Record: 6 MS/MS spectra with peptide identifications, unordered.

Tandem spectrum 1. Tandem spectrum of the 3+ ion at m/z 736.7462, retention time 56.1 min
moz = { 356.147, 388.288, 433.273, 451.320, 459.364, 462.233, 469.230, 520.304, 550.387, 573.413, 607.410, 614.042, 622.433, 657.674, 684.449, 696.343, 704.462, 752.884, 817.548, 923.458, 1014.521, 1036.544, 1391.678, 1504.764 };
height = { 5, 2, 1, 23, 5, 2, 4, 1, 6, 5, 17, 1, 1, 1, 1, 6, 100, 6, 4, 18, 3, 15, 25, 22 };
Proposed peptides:
#1 [TMTpro]-RDTMDLPEELPGVK[TMTpro]	almost certain, 99%
Precursor error: +2.3 ppm
Explained intensity: 92%
Peak annotations: {"356.15": "int PEE", "451.32": "y1", "462.23": "b5 2+", "469.23": "int LPEE", "550.39": "y2", "607.41": "y3", "696.34": "b9 2+", "704.46": "y4", "752.88": "b10 2+", "817.55": "y5", "923.46": "b5", "1036.54": "b6", "1391.68": "b9", "1504.76": "b10"}

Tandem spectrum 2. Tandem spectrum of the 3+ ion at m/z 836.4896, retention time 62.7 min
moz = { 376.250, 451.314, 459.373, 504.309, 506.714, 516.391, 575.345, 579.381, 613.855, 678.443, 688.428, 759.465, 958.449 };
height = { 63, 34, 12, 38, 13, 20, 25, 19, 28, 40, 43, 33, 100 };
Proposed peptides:
#1 [TMTpro]-AQALAIETEAELQRVQK[TMTpro] with an M+1 precursor	almost certain, 99%
Explained intensity: 63%
Peak annotations: {"376.25": "b1", "451.31": "y1", "504.31": "b2", "575.35": "b3", "579.38": "y2", "678.44": "y3", "688.43": "b4", "759.47": "b5"}

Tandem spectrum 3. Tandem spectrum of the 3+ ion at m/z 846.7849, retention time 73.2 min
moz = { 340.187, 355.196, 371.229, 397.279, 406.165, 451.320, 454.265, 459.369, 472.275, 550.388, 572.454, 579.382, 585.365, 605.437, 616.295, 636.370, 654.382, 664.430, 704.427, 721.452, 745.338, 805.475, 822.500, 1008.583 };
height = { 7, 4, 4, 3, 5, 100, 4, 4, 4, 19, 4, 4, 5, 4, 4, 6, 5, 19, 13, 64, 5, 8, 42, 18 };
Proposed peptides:
#1 IVASTLSNPELFEEWTGNVK[TMTpro]	highly likely, 90%
Precursor error: -0.4 ppm
Explained intensity: 90%
Peak annotations: {"340.19": "int PEL", "371.23": "b4", "451.32": "y1", "454.27": "b5-H2O", "472.28": "b5", "550.39": "y2", "585.37": "b6", "616.30": "int PELFE", "654.38": "b7-H2O", "664.43": "y3", "704.43": "y4-NH3", "721.45": "y4", "745.34": "int PELFEE", "805.48": "y5-NH3", "822.50": "y5", "1008.58": "y6"}

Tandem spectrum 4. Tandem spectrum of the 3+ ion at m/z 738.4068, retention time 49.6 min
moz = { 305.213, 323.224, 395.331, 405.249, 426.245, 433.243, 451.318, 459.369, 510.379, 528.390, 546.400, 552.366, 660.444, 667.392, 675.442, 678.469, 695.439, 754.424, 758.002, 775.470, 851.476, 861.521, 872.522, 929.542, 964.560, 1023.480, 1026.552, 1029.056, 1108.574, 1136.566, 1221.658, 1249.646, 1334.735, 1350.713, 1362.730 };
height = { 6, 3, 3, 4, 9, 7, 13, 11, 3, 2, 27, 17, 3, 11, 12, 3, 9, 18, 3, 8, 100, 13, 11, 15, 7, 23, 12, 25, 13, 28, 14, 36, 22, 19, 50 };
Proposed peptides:
#1 TRTFNTSTGGLLLPSDTK[TMTpro]	highly likely, 90%
Precursor error: -1.7 ppm
Explained intensity: 66%
Peak annotations: {"305.21": "tag ion", "426.25": "y5 2+", "451.32": "y1", "552.37": "y2", "667.39": "y3", "754.42": "y4", "851.48": "y5", "964.56": "y6", "1023.48": "b10", "1108.57": "a11", "1136.57": "b11", "1221.66": "a12", "1249.65": "b12", "1334.74": "a13", "1362.73": "b13"}

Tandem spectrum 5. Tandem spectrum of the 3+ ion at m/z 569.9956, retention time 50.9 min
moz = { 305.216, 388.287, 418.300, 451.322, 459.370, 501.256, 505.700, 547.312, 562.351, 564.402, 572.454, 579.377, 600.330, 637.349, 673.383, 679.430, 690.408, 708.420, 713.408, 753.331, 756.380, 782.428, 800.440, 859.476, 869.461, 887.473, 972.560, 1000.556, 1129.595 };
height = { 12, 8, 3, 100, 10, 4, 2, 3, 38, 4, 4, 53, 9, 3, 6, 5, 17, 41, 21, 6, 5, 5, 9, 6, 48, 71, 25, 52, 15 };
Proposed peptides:
#1 SAWRVISSIEQK[TMTpro]	almost certain, 99%
Precursor error: +0.6 ppm
Explained intensity: 90%
Peak annotations: {"305.22": "tag ion", "451.32": "y1", "501.26": "b4", "562.35": "y2-NH3", "579.38": "y2", "600.33": "b5", "690.41": "y3-H2O", "708.42": "y3", "713.41": "b6", "782.43": "b7-H2O", "800.44": "b7", "859.48": "a8", "869.46": "b8-H2O", "887.47": "b8", "972.56": "a9", "1000.56": "b9", "1129.60": "b10"}

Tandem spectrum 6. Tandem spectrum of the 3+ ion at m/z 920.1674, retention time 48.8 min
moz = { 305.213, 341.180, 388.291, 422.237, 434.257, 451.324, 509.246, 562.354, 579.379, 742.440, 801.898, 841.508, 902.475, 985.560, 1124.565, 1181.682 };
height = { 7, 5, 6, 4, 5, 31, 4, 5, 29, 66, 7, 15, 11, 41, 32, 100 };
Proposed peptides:
#1 [TMTpro]-ESGRFQDVGPQAPVGSVYQK[TMTpro] with an M+1 precursor	highly likely, 90%
Explained intensity: 91%
Peak annotations: {"305.21": "tag ion", "341.18": "int PVGS", "434.26": "b1", "451.32": "y1", "562.35": "y2-NH3", "579.38": "y2", "742.44": "y3", "841.51": "y4", "985.56": "y6", "1124.57": "b7", "1181.68": "y8"}

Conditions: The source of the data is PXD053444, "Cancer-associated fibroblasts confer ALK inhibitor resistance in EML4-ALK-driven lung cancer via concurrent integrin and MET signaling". Sample species: Homo sapiens. The study asks how cancer-associated fibroblasts make EML4-ALK-driven non-small cell lung cancer cells resistant to ALK kinase inhibitors. Cell-type-specific labelling with amino acid precursors (CTAP) was combined with TMTpro 16-plex expression proteomics to compare cancer cells in monoculture and in coculture with fibroblasts, treated with vehicle (DMSO) or an ALK inhibitor, with 4 replicates each. All runs here are high-pH fractions of one multiplexed pool. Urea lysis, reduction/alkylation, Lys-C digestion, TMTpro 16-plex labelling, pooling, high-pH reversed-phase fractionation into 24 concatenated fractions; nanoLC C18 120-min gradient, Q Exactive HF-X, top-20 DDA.